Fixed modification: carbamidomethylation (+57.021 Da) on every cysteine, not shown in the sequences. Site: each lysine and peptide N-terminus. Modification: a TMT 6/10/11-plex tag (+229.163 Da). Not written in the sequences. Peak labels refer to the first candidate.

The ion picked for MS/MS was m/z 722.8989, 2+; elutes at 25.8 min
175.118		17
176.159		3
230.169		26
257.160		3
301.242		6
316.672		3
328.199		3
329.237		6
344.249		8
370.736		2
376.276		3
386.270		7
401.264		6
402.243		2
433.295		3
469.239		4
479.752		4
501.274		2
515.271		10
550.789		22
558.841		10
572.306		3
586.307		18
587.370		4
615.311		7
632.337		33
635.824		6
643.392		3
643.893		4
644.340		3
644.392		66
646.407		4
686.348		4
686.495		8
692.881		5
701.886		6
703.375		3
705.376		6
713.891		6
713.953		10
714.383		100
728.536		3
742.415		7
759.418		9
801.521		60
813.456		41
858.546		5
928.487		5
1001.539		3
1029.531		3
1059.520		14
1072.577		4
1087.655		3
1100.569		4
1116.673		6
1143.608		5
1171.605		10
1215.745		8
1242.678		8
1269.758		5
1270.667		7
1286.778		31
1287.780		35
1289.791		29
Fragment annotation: 175.118 -> y1 | 742.415 -> y8 | 813.456 -> y9 | 928.487 -> y10 | 1059.520 -> y11 | 386.270 -> b1 | 632.337 -> b3 | 703.375 -> b4 | 479.752 -> b7²⁺ | 1029.531 -> b8 | 515.271 -> b8²⁺ | 1100.569 -> b9 | 550.789 -> b9²⁺ | 1171.605 -> b10 | 586.307 -> b10²⁺ | 1270.667 -> b11 | 257.160 -> y2-NH3 | 328.199 -> y3-NH3 | 615.311 -> b3-NH3 | 686.348 -> b4-NH3 | 1001.539 -> a8 | 1072.577 -> a9 | 1143.608 -> a10 | 1242.678 -> a11 | 713.891 -> p-H2O²⁺ | 714.383 -> p-NH3²⁺ | 469.239 -> int(PASAAA) | 230.169 -> whole tag
Peptide call: RMDAPASAAAVR (prob. 99%)
PTMs: only the fixed ones; Molecular formula: C57[13C]4H106N19[15N]O18S; Monoisotopic mass: 1443.7819 Da; Precursor mass error: +0.9 ppm; Bonds covered: 9 of 11; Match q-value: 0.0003; Protein: NADP-dependent oxidoreductase domain-containing protein (A0ABI7ZPU9); Species: Felis catus; Residues whose order the peaks leave open: P5-S7

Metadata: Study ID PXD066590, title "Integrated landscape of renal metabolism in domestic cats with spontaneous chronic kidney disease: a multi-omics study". organism=Felis catus. Proteins were proteolysed with trypsin. MS used: Orbitrap Fusion Lumos.